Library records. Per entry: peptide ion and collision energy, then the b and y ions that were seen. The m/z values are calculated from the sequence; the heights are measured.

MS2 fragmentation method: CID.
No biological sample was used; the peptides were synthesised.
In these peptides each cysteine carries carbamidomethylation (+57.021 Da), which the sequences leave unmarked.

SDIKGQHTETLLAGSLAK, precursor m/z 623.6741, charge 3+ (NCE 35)
pico m/z 203.0663, int. 33 b2
pico m/z 218.1499, int. 50 y2
pico m/z 316.1503, int. 67 b3
pico m/z 330.2080, int. 33 y7^2+
pico m/z 331.2340, int. 33 y3
pico m/z 383.6957, int. 117 b7^2+
pico m/z 418.2660, int. 50 y4
pico m/z 434.2196, int. 283 b8^2+
pico m/z 444.2453, int. 33 b4
pico m/z 475.2875, int. 533 y5
pico m/z 498.7409, int. 283 b9^2+
pico m/z 501.2667, int. 33 b5
pico m/z 546.3246, int. 999 y6
pico m/z 549.2647, int. 233 b10^2+
pico m/z 552.3190, int. 166 y11^2+
pico m/z 605.8068, int. 300 b11^2+
pico m/z 629.3253, int. 50 b6
pico m/z 659.4086, int. 799 y7
pico m/z 662.3488, int. 400 b12^2+
pico m/z 684.8777, int. 17 y13^2+
pico m/z 697.8674, int. 366 b13^2+
pico m/z 713.3884, int. 549 y14^2+
pico m/z 726.3781, int. 33 b14^2+
pico m/z 766.3842, int. 216 b7
pico m/z 769.8941, int. 117 b15^2+
pico m/z 772.4927, int. 266 y8
pico m/z 777.4359, int. 483 y15^2+
pico m/z 826.4361, int. 83 b16^2+
pico m/z 833.9780, int. 183 y16^2+
pico m/z 861.9547, int. 183 b17^2+
pico m/z 873.5404, int. 466 y9
pico m/z 1002.5830, int. 250 y10
pico m/z 1103.6306, int. 100 y11

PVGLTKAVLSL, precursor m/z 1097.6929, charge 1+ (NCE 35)
pico m/z 367.2340, int. 20 b4
pico m/z 468.2816, int. 40 b5
pico m/z 596.3766, int. 180 b6
pico m/z 630.4185, int. 50 y6
pico m/z 667.4138, int. 150 b7
pico m/z 731.4662, int. 30 y7
pico m/z 766.4822, int. 539 b8
pico m/z 844.5502, int. 10 y8
pico m/z 879.5662, int. 999 b9
pico m/z 901.5717, int. 50 y9
pico m/z 966.5983, int. 699 b10

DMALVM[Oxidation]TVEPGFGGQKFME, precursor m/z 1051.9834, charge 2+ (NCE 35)
pico m/z 318.1118, int. 10 b3
pico m/z 426.1693, int. 10 y3
pico m/z 431.1959, int. 30 b4
pico m/z 530.2643, int. 40 b5
pico m/z 554.2643, int. 40 y4
pico m/z 613.7792, int. 40 y11^2+
pico m/z 677.2997, int. 70 b6
pico m/z 682.3229, int. 20 y5
pico m/z 739.3444, int. 30 y6
pico m/z 778.3474, int. 70 b7
pico m/z 787.3549, int. 30 y14^2+
pico m/z 796.3658, int. 120 y7
pico m/z 836.8891, int. 60 y15^2+
pico m/z 839.4024, int. 20 b16^2+
pico m/z 877.4158, int. 150 b8
pico m/z 893.4312, int. 60 y16^2+
pico m/z 912.9366, int. 230 b17^2+
pico m/z 928.9497, int. 80 y17^2+
pico m/z 943.4342, int. 40 y8
pico m/z 978.4568, int. 380 b18^2+
pico m/z 994.4700, int. 100 y18^2+
pico m/z 1000.4557, int. 60 y9
pico m/z 1006.4584, int. 310 b9
pico m/z 1097.5084, int. 999 y10
pico m/z 1103.5111, int. 20 b10
pico m/z 1160.5326, int. 20 b11
pico m/z 1226.5510, int. 400 y11
pico m/z 1307.6011, int. 60 b12
pico m/z 1325.6195, int. 90 y12
pico m/z 1364.6224, int. 30 b13
pico m/z 1426.6671, int. 160 y13
pico m/z 1549.7025, int. 40 b15
pico m/z 1573.7025, int. 90 y14
pico m/z 1672.7710, int. 30 y15
pico m/z 1677.7975, int. 40 b16
pico m/z 1824.8658, int. 20 b17

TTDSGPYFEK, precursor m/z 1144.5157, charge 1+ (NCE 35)
pico m/z 405.1616, int. 30 b4
pico m/z 423.2238, int. 90 y3
pico m/z 586.2871, int. 20 y4
pico m/z 683.3399, int. 280 y5
pico m/z 722.2991, int. 50 b7
pico m/z 740.3614, int. 210 y6
pico m/z 827.3934, int. 999 y7
pico m/z 869.3676, int. 80 b8
pico m/z 942.4203, int. 230 y8
pico m/z 998.4102, int. 90 b9
pico m/z 1043.4680, int. 40 y9

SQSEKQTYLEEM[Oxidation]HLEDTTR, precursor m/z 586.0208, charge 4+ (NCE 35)
pico m/z 216.0979, int. 70 b2
pico m/z 377.2143, int. 30 y3
pico m/z 395.1905, int. 30 b7^2+
pico m/z 426.1873, int. 20 y10^3+
pico m/z 432.1725, int. 20 b4
pico m/z 436.2170, int. 20 y7^2+
pico m/z 463.8820, int. 110 y11^3+
pico m/z 476.7222, int. 120 b8^2+
pico m/z 492.2412, int. 20 y4
pico m/z 509.7347, int. 80 y8^2+
pico m/z 518.2365, int. 80 y12^3+
pico m/z 533.2642, int. 60 b9^2+
pico m/z 551.9190, int. 40 y13^3+
pico m/z 560.2675, int. 50 b5
pico m/z 574.2560, int. 100 y9^2+
pico m/z 597.7855, int. 20 b10^2+
pico m/z 617.2806, int. 10 b15^3+
pico m/z 621.2839, int. 20 y5
pico m/z 637.3035, int. 20 y15^3+
pico m/z 638.7773, int. 470 y10^2+
pico m/z 662.3068, int. 20 b11^2+
pico m/z 680.3177, int. 110 y16^3+
pico m/z 688.3260, int. 50 b6
pico m/z 689.3055, int. 10 b17^3+
pico m/z 695.3194, int. 809 y11^2+
pico m/z 709.3284, int. 999 y17^3+
pico m/z 776.8510, int. 170 y12^2+
pico m/z 789.3737, int. 50 b7
pico m/z 827.3749, int. 50 y13^2+
pico m/z 952.4371, int. 50 b8

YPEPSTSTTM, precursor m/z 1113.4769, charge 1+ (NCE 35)
pico m/z 390.1660, int. 50 b3
pico m/z 439.1857, int. 10 y4
pico m/z 487.2187, int. 10 b4
pico m/z 540.2334, int. 30 y5
pico m/z 574.2507, int. 70 b5
pico m/z 627.2654, int. 10 y6
pico m/z 675.2985, int. 90 b6
pico m/z 724.3182, int. 999 y7
pico m/z 762.3304, int. 60 b7
pico m/z 853.3608, int. 50 y8
pico m/z 863.3781, int. 60 b8
pico m/z 950.4135, int. 160 y9
pico m/z 964.4258, int. 120 b9

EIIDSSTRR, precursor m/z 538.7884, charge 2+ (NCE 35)
pico m/z 175.1190, int. 92 y1
pico m/z 243.1339, int. 61 b2
pico m/z 303.6695, int. 999 y5^2+
pico m/z 361.1830, int. 61 y6^2+
pico m/z 417.7250, int. 92 y7^2+
pico m/z 432.2677, int. 46 y3
pico m/z 471.2449, int. 61 b4
pico m/z 474.2671, int. 292 y8^2+
pico m/z 519.2997, int. 15 y4
pico m/z 606.3318, int. 169 y5
pico m/z 721.3588, int. 31 y6
pico m/z 834.4428, int. 15 y7
pico m/z 902.4578, int. 92 b8

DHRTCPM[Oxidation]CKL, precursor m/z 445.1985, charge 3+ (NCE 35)
pico m/z 132.1019, int. 95 y1
pico m/z 205.1008, int. 95 b3^2+
pico m/z 253.0931, int. 428 b2
pico m/z 255.6246, int. 95 b4^2+
pico m/z 260.1969, int. 48 y2
pico m/z 332.6615, int. 571 y5^2+
pico m/z 335.6399, int. 713 b5^2+
pico m/z 384.1663, int. 95 b6^2+
pico m/z 409.1942, int. 380 b3
pico m/z 412.6768, int. 857 y6^2+
pico m/z 420.2275, int. 143 y3
pico m/z 457.6840, int. 619 b7^2+
pico m/z 463.2007, int. 48 y7^2+
pico m/z 510.2419, int. 95 b4
pico m/z 537.6993, int. 523 b8^2+
pico m/z 541.2512, int. 999 y8^2+
pico m/z 567.2629, int. 95 y4
pico m/z 601.7468, int. 713 b9^2+
pico m/z 609.7806, int. 48 y9^2+
pico m/z 664.3157, int. 666 y5
pico m/z 670.2726, int. 333 b5
pico m/z 914.3607, int. 48 b7
pico m/z 925.3940, int. 48 y7

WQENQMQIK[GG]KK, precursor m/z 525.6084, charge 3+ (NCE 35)
pico m/z 315.1452, int. 80 b2
pico m/z 315.7185, int. 20 y4^2+
pico m/z 379.7478, int. 10 y5^2+
pico m/z 444.1878, int. 20 b3
pico m/z 445.2680, int. 30 y6^2+
pico m/z 509.2973, int. 20 y7^2+
pico m/z 517.3456, int. 30 y3
pico m/z 566.3188, int. 100 y8^2+
pico m/z 630.8401, int. 989 y9^2+
pico m/z 686.2892, int. 999 b5
pico m/z 694.8694, int. 170 y10^2+
pico m/z 714.8563, int. 90 b10^2+
pico m/z 758.4883, int. 10 y5

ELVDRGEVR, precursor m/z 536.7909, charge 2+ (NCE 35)
pico m/z 175.1190, int. 120 y1
pico m/z 243.1339, int. 20 b2
pico m/z 274.1874, int. 969 y2
pico m/z 308.6799, int. 549 y5^2+
pico m/z 366.1934, int. 30 y6^2+
pico m/z 400.2009, int. 40 b7^2+
pico m/z 403.2299, int. 10 y3
pico m/z 415.7276, int. 20 y7^2+
pico m/z 457.2293, int. 30 b4
pico m/z 460.2514, int. 90 y4
pico m/z 472.2696, int. 330 y8^2+
pico m/z 613.3304, int. 40 b5
pico m/z 616.3525, int. 30 y5
pico m/z 670.3519, int. 50 b6
pico m/z 799.3945, int. 999 b7
pico m/z 898.4629, int. 110 b8

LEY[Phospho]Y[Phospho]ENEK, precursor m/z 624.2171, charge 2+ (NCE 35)
pico m/z 243.1339, int. 140 b2
pico m/z 276.1554, int. 30 y2
pico m/z 381.6389, int. 10 y5^2+
pico m/z 390.1983, int. 80 y3
pico m/z 486.1636, int. 110 b3
pico m/z 503.1537, int. 60 y6^2+
pico m/z 519.2409, int. 60 y4
pico m/z 567.6750, int. 210 y7^2+
pico m/z 729.1932, int. 40 b4
pico m/z 762.2706, int. 160 y5
pico m/z 858.2358, int. 50 b5
pico m/z 972.2787, int. 30 b6
pico m/z 1005.3002, int. 999 y6
pico m/z 1101.3214, int. 80 b7
pico m/z 1134.3428, int. 20 y7